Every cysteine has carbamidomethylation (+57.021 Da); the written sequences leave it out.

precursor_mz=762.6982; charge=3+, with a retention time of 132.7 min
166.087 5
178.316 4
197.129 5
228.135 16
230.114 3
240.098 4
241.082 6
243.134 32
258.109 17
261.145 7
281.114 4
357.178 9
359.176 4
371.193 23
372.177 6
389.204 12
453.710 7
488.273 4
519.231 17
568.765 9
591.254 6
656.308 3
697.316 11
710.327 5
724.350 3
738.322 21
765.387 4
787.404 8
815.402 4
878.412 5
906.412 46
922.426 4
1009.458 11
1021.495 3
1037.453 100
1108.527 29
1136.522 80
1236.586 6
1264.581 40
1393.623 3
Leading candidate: SDKKGICVADPFEVTVMQDF (55%)
Measured neutral mass: 2285.073 Da
Ion assignments: 166.087 (y1), 281.114 (y2), 724.350 (b13^2+), 815.402 (b15-H2O^2+)

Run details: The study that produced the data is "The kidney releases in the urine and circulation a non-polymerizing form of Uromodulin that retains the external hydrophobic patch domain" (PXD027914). Taxonomy: Homo sapiens. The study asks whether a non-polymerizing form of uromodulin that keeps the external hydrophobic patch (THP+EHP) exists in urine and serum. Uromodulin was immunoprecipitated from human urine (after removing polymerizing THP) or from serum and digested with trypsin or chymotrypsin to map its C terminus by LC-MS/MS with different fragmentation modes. Recorded for this sample: method: Orbitrap Fusion Lumos, chymotrypsin digest, EThcD. Cleaved with chymotrypsin. Fragmentation method: HCD.